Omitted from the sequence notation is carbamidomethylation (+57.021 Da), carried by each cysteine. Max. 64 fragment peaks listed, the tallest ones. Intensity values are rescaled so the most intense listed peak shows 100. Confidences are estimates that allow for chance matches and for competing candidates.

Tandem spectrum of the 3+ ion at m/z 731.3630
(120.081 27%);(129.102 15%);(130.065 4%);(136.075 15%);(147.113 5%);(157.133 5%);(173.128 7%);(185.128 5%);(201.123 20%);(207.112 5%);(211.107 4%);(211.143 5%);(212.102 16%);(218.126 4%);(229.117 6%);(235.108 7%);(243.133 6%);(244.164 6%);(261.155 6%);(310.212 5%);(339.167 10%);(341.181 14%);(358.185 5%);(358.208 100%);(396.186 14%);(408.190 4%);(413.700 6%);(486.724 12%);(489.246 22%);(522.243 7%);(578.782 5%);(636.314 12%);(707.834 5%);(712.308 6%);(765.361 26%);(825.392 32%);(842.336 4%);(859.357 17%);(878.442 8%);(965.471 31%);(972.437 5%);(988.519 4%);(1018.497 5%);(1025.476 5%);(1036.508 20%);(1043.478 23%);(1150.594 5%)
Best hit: EVQGMNAELALASLEFMPNK (prob. 0.99)
Formula: C95H154N24O31S2
Cleavages seen: 13 of 19
Interpreted peaks:
120.081 imm. F
129.102 y1-H2O
147.113 y1
157.133 internal-LA-CO
185.128 internal-LA
201.123 a2
211.107 b2-H2O
212.102 internal-PN
229.117 b2
243.133 internal-EL
261.155 y2
339.167 b3-H2O
341.181 y3-NH3
358.208 y3
396.186 b4-H2O
489.246 y4
636.314 y5
712.308 b7-H2O
765.361 y6
842.336 b8-NH3
859.357 b8
878.442 y7
965.471 y8
972.437 b9
1018.497 y9-H2O
1025.476 b10-H2O
1036.508 y9
1043.478 b10

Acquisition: Experimental condition: organism: microbial mat metagenome (Epsilon- and Gammaproteobacteria); material: filamentous microbial biofilm; setting: shallow-water marine gas vent, about 3 m depth; extract: total protein, Laemmli buffer and urea, in-gel trypsin digest; method: label-free nanoLC-MS/MS, C18, Q Exactive HF, data-dependent acquisition. The proteins underwent trypsin digestion.